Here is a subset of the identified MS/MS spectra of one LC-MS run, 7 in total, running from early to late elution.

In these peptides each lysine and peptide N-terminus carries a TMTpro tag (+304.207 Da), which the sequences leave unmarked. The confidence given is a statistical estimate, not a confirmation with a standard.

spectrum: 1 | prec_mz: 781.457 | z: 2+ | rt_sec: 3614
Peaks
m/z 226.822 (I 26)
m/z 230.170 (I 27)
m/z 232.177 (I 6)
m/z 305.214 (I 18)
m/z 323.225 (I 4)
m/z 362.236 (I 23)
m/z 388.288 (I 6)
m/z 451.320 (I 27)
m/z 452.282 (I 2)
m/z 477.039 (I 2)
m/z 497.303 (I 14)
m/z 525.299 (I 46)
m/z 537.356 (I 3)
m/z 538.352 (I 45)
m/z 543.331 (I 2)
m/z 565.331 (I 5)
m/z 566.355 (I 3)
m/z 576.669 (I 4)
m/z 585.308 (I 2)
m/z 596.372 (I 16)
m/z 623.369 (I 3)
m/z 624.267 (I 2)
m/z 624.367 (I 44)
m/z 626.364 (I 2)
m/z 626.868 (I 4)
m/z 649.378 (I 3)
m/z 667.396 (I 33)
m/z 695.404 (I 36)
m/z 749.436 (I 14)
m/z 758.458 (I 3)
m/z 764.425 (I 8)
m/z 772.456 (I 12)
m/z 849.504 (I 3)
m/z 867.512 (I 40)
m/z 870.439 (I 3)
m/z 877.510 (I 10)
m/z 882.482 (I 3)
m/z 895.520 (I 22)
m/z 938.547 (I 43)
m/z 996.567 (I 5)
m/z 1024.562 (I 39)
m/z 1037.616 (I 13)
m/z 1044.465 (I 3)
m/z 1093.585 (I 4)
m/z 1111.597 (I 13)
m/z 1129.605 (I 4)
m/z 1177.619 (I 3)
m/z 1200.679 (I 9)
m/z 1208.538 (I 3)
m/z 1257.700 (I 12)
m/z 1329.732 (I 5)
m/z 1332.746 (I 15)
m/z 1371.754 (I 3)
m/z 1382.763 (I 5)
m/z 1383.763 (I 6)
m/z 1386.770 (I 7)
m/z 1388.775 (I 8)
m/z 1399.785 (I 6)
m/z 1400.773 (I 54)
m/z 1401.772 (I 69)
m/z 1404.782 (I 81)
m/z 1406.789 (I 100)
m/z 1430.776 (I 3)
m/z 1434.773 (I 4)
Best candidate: GYVASLESK
Confidence: secure, 99%
Backbone bonds with an ion: 7 of 8 | Protein's organism: Bdellovibrio bacteriovorus
Identified fragments: 525.299 = b(2), 538.352 = y(2), 624.367 = b(3), 938.547 = y(6), 867.512 = y(5), 1024.562 = b(7), 695.404 = b(4), 667.396 = y(3), 451.320 = y(1), 362.236 = b(1), 895.520 = b(6), 305.214 = whole tag, 596.372 = a(3), 497.303 = a(2), 1037.616 = y(7), 1111.597 = b(8), 772.456 = precursor-H2O 2+, 877.510 = b(6)-H2O, 1200.679 = y(8), 764.425 = b(5)-H2O, 996.567 = a(7), 1093.585 = b(8)-H2O, 649.378 = y(3)-H2O, 849.504 = y(5)-H2O

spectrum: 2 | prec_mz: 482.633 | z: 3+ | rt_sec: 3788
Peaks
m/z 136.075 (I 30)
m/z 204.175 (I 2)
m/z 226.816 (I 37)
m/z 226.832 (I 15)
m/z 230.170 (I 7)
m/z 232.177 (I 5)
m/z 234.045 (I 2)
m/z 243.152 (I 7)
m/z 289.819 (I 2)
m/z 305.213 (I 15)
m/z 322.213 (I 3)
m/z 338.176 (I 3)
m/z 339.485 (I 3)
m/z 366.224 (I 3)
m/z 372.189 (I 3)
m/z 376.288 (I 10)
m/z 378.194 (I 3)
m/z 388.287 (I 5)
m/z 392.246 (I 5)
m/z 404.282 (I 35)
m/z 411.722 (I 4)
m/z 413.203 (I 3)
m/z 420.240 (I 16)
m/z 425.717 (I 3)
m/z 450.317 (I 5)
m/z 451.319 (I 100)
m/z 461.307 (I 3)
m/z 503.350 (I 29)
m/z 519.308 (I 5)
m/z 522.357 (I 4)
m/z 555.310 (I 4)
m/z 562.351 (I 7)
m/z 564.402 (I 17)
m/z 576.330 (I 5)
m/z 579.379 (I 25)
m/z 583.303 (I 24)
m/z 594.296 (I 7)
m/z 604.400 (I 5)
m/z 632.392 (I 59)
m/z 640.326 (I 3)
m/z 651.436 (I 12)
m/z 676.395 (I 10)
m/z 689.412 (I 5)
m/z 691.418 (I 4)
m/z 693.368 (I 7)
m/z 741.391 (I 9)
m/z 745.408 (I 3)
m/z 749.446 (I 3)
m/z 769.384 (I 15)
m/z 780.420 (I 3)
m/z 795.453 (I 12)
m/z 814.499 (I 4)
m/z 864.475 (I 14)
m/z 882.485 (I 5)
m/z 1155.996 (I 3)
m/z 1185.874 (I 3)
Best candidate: VVEYSIK
Confidence: secure, 99%
Backbone bonds with an ion: 6 of 6 | Protein's organism: Bdellovibrio bacteriovorus
Identified fragments: 451.319 = y(1), 632.392 = b(3), 404.282 = b(1), 136.075 = imm. Y, 503.350 = b(2), 564.402 = y(2), 305.213 = whole tag, 864.475 = b(5)-H2O, 651.436 = y(3), 795.453 = b(4), 376.288 = a(1), 604.400 = a(3), 882.485 = b(5), 814.499 = y(4)

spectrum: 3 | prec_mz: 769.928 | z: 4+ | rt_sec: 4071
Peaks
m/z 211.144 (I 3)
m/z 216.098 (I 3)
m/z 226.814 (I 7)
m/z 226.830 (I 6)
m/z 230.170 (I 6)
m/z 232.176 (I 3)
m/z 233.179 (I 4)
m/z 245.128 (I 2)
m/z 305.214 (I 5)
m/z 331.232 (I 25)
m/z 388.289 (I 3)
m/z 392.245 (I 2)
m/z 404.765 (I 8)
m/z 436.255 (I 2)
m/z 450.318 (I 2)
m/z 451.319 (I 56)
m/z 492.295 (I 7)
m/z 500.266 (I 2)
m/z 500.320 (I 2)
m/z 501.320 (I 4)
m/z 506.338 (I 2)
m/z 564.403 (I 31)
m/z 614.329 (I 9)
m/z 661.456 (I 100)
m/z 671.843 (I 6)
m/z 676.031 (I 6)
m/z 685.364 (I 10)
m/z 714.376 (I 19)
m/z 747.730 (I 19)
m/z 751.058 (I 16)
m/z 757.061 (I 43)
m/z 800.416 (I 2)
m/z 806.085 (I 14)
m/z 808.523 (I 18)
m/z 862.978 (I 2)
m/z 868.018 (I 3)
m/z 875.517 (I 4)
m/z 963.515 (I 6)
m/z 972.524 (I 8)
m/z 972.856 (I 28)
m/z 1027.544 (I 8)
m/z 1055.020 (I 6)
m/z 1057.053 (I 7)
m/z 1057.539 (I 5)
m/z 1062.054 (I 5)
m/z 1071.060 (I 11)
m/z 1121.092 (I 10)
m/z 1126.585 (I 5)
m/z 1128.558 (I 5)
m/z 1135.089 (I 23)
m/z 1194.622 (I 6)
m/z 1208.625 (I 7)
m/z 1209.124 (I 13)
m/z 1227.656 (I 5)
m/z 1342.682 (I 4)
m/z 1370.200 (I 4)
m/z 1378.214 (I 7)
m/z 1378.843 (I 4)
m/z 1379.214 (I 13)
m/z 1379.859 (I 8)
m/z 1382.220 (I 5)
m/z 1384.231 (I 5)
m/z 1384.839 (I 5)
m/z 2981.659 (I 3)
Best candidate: MKDEDDRLLSNQSQFPLK
Confidence: secure, 99%
Backbone bonds with an ion: 13 of 17 | Protein's organism: Bdellovibrio bacteriovorus
Identified fragments: 661.456 = y(3), 451.319 = y(1), 757.061 = b(14) 3+, 564.403 = y(2), 331.232 = y(3) 2+, 1135.089 = b(14) 2+, 714.376 = b(13) 3+, 808.523 = y(4), 806.085 = b(15) 3+, 1209.124 = b(15) 2+ isotope, 1071.060 = b(13) 2+, 685.364 = b(12) 3+, 614.329 = b(5) 2+, 1027.544 = b(12) 2+, 404.765 = y(4) 2+, 492.295 = b(3) 2+, 1208.625 = b(15) 2+, 963.515 = b(11) 2+, 671.843 = b(6) 2+, 1126.585 = b(14)-NH3 2+, 305.214 = whole tag, 1062.054 = b(13)-H2O 2+, 1227.656 = b(5), 1342.682 = b(6), 868.018 = y(12) 2+, 211.144 = int PL, 216.098 = int QS, 862.978 = b(9) 2+, 436.255 = b(1), 500.266 = b(7) 3+, 245.128 = int FP

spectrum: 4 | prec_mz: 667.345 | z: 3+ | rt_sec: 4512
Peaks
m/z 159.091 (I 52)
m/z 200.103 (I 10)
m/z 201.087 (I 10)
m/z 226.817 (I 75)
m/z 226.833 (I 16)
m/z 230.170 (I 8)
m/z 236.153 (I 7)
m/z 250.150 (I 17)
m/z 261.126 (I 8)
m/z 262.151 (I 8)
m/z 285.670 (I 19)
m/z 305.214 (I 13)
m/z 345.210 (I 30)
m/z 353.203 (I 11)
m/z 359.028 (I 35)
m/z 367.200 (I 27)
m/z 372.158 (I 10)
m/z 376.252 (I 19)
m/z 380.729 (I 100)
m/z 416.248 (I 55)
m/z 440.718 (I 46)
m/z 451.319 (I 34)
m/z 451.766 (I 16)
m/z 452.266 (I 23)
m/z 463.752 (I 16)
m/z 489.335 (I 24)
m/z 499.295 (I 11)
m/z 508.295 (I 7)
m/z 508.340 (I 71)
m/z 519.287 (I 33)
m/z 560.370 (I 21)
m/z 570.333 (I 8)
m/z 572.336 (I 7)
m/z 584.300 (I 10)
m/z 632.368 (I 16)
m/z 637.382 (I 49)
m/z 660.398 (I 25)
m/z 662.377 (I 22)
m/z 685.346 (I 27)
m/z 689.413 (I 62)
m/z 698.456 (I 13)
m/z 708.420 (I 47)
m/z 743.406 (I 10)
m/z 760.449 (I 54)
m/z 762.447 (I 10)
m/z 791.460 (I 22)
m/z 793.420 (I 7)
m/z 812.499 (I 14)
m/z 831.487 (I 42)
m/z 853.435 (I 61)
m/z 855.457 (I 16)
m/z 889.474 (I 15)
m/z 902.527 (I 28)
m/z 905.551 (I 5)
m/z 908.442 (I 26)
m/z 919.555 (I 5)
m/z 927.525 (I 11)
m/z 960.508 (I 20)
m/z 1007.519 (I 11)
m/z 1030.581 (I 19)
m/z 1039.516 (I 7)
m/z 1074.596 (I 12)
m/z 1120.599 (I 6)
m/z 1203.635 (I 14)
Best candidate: GHAYM[Oxidation]LVDQIFTER
Confidence: probable, 90%
Backbone bonds with an ion: 7 of 13 | Protein's organism: Bdellovibrio bacteriovorus
Identified fragments: 440.718 = b(5) 2+, 367.200 = b(4) 2+, 908.442 = y(7), 285.670 = b(3) 2+, 250.150 = b(2) 2+, 1203.635 = y(10)-CH4SO, 305.214 = whole tag, 1007.519 = y(8), 499.295 = b(2), 570.333 = b(3), 793.420 = y(6), 1120.599 = y(9)
Likely interfering peptide: AIAEAAAQLM[Oxidation]AEGK, charge 3, m/z 666.71; its peaks: 451.319 = y(1), 489.335 = b(2), 508.340 = y(2), 560.370 = b(3), 637.382 = y(3), 689.413 = b(4), 708.420 = y(4), 760.449 = b(5), 831.487 = b(6), 855.457 = y(5), 902.527 = b(7), 1030.581 = b(8)

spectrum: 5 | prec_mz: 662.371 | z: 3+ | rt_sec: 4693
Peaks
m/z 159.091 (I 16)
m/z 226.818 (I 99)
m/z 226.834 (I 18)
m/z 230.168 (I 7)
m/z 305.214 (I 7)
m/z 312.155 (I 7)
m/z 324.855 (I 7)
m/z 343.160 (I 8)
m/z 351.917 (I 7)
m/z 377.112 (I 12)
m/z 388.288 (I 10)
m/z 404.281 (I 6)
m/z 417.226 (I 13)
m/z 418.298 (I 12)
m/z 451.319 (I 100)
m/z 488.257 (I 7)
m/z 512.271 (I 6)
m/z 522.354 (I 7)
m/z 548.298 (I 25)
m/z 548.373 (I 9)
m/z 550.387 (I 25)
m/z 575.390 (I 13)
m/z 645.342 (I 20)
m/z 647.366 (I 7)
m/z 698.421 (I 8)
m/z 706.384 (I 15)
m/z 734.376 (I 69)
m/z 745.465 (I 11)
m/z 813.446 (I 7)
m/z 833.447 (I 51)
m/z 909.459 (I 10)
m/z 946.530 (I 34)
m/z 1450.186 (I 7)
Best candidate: ENWVLLNDM[Oxidation]VK
Confidence: secure, 99%
Backbone bonds with an ion: 6 of 10 | Protein's organism: Bdellovibrio bacteriovorus
Identified fragments: 451.319 = y(1), 734.376 = b(3), 833.447 = b(4), 946.530 = b(5), 548.298 = b(2), 550.387 = y(2), 159.091 = imm. W, 706.384 = a(3), 377.112 = int NDM[Oxidation], 909.459 = y(5)-NH3, 343.160 = int LND, 305.214 = whole tag

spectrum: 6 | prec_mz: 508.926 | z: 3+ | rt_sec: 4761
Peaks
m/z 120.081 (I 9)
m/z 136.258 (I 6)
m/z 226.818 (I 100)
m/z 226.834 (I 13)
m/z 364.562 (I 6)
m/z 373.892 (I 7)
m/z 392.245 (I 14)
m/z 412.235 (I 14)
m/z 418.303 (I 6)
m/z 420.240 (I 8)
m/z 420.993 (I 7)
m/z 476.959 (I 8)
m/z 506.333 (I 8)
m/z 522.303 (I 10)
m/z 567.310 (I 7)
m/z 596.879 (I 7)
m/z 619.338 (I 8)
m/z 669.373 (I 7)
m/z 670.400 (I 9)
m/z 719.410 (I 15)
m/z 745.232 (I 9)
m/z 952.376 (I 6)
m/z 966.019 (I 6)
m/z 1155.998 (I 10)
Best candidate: DFSDSFFTVR
Confidence: probable, 90%
Backbone bonds with an ion: 4 of 9 | Protein's organism: Bdellovibrio bacteriovorus
Identified fragments: 392.245 = a(1), 522.303 = y(4), 120.081 = imm. F, 420.240 = b(1), 669.373 = y(5), 567.310 = b(2)

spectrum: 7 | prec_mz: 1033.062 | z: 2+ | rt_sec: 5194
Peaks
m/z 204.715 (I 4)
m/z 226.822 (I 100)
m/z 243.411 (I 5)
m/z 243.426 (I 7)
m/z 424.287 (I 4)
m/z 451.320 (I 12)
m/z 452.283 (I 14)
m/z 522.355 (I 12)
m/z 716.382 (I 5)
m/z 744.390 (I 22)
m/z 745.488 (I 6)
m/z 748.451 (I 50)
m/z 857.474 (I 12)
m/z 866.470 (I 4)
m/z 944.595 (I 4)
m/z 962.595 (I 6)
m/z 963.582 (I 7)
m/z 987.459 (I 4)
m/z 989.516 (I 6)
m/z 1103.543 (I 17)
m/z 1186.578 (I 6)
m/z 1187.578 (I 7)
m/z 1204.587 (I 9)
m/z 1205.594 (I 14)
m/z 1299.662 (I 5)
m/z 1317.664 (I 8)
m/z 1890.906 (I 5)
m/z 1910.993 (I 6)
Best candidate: FYEIMDTIPEAK
Confidence: secure, 99%
Backbone bonds with an ion: 8 of 11 | Protein's organism: Bdellovibrio bacteriovorus
Identified fragments: 748.451 = y(4), 744.390 = b(3), 1103.543 = b(6), 452.283 = b(1), 451.320 = y(1), 522.355 = y(2), 857.474 = b(4), 1204.587 = b(7), 1317.664 = b(8), 1187.578 = b(7)-H2O isotope, 962.595 = y(6), 1186.578 = b(7)-H2O, 1299.662 = b(8)-H2O, 424.287 = a(1)

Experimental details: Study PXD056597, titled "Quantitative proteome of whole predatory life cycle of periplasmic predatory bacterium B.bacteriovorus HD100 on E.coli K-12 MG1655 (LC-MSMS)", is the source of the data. The sample material stems from Bdellovibrio bacteriovorus HD100. The study measures the proteome of the predatory bacterium Bdellovibrio bacteriovorus HD100 across its whole predatory life cycle on Escherichia coli K-12 MG1655 prey, sampling from 15 min to 7 h after mixing, plus attack-phase predator and prey-only controls. Each biological replicate (five in total) was TMTpro 18-plex labelled with a pooled reference, then fractionated at high pH before LC-MS/MS. The sample: strain: HD100 and K-12 MG1655; material: cell pellet; genotype: wild type; medium: Ca/HEPES buffer. The digesting enzyme was trypsin. These spectra were measured on Orbitrap Fusion Lumos.